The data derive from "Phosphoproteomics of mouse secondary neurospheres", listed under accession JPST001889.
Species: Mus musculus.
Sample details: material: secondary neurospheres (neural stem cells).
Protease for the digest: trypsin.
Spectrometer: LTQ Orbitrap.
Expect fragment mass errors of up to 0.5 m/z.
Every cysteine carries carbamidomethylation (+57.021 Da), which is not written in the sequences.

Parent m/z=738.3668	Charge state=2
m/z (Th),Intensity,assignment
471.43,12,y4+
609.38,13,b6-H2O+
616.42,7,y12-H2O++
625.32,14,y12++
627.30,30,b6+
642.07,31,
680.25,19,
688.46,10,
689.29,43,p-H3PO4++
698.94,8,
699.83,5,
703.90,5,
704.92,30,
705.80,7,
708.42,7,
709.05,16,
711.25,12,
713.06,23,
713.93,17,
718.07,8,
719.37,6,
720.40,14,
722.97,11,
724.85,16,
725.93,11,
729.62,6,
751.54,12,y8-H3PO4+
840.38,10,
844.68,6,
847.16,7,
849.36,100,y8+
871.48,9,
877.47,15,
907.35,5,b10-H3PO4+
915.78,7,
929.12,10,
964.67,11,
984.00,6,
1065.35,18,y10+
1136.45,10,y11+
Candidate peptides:
* LLLATDPGGS[Phospho]PAQR (secure)
Modifications: phosphorylation on S10; Chemical formula: C60H103N18O23P; Precursor error: +0.6 ppm; Share of listed intensity explained: 43%; Cleavages seen: 5 of 13; Protein match: Alpha-tubulin N-acetyltransferase 1 (Atat1, Q8K341); Order not fixed by the main ion series: T5-D6, P7-S10, P11-R14